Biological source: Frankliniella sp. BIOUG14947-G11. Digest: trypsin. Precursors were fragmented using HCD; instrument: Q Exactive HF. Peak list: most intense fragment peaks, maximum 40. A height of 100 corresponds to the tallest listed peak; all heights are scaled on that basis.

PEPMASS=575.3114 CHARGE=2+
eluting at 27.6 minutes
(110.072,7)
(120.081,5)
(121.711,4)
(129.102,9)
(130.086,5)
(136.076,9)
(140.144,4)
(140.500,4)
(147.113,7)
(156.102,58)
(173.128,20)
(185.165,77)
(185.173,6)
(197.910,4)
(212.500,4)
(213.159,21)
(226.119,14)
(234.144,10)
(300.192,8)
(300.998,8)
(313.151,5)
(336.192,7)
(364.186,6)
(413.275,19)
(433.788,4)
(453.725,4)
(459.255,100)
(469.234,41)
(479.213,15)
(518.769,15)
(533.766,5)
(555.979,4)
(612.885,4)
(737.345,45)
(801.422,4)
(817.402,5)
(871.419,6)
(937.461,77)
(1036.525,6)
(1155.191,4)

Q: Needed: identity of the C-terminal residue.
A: Lysine, i.e. K.

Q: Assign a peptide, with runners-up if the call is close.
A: LVK[+72.0211]YDPQSK (fairly confident)

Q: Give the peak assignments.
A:
mz,ion
147.113,y1
234.144,y2
459.255,y4
737.345,y6
937.461,y7
469.234,y7^2
1036.525,y8
518.769,y8^2
213.159,b2
413.275,b3
129.102,y1-H2O
130.086,y1-NH3
185.165,a2
226.119,internal PQ
300.192,internal VK[+72.0211]
313.151,internal PQS
336.192,internal K[+72.0211]Y-CO
364.186,internal K[+72.0211]Y
479.213,internal K[+72.0211]YD
136.076,immonium Y